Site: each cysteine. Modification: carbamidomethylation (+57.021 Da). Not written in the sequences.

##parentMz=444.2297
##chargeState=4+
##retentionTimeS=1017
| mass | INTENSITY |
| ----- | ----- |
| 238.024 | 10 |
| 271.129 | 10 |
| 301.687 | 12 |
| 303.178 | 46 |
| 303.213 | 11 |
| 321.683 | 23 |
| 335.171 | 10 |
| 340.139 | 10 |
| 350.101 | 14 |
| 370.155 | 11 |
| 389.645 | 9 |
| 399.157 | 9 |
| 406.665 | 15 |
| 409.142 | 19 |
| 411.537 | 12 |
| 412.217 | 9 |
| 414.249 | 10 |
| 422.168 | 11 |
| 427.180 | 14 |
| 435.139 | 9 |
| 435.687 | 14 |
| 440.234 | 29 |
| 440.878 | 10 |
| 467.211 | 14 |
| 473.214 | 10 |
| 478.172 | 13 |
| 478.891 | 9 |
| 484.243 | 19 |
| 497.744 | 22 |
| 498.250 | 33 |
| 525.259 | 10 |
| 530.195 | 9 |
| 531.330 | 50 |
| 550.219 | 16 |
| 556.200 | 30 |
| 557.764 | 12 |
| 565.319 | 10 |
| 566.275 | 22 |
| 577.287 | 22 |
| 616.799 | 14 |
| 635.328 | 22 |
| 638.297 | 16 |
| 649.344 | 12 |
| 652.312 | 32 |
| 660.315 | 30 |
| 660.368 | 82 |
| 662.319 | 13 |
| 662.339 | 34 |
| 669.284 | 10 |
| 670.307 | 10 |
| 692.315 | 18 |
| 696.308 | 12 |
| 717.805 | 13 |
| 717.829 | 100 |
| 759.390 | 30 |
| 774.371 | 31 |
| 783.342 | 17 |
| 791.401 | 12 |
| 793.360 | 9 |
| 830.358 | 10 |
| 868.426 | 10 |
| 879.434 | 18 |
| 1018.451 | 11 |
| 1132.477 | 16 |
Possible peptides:
1) LLIDSTHDARPHDQR, 99%
Modified residues: none
Chemical formula: C74H120N26O25
Calculated mass: 1772.8918 Da
Intensity explained: 30%
Order not shown by the fragments: A9-R10, P11-D13, Q14-R15
Annotated peaks: {"y2": 303.178, "y10+++": 411.537, "y7++": 440.234, "y12+++": 478.891, "y8++": 497.744, "y9-NH3++": 557.764, "y9++": 566.275, "y10++": 616.799, "y5": 652.312, "y11++": 660.315, "y12++": 717.829, "y13++": 774.371}

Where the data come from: organism=Adineta vaga. Sample conditions: material: whole animal soluble protein extract. Enzymatic digestion was performed using trypsin. Recorded on timsTOF Pro.